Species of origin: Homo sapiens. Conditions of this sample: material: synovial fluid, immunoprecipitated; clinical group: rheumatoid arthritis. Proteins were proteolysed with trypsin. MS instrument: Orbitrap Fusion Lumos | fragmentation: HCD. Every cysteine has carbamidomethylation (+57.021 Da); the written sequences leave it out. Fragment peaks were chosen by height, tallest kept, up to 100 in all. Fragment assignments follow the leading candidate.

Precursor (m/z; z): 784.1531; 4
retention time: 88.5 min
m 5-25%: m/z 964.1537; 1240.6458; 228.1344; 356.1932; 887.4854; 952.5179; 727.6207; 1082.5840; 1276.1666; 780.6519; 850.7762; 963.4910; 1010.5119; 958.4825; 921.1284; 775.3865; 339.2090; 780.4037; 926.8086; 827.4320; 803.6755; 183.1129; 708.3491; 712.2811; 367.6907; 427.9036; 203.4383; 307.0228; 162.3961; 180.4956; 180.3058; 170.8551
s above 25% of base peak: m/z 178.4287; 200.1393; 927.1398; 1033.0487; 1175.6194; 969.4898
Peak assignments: 200.1393 (a2), 228.1344 (b2), 339.2090 (y5^2), 356.1932 (b3), 850.7762 (y21^3), 887.4854 (y15^2), 926.8086 (y23^3), 969.4898 (y24^3), 1033.0487 (y17^2), 1082.5840 (y18^2), 1175.6194 (y19^2)
Suggested sequence: NLQNNAEWVYQGAIRQIDDIDVRFQK, probability 90%
PTMs: none
Formula: C138H213N41O43
Theoretical neutral mass: 3132.5741 Da
Mass error: +2.9 ppm
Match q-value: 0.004
Protein: Apolipoprotein B-100 (APOB, P04114)
Taxon: Homo sapiens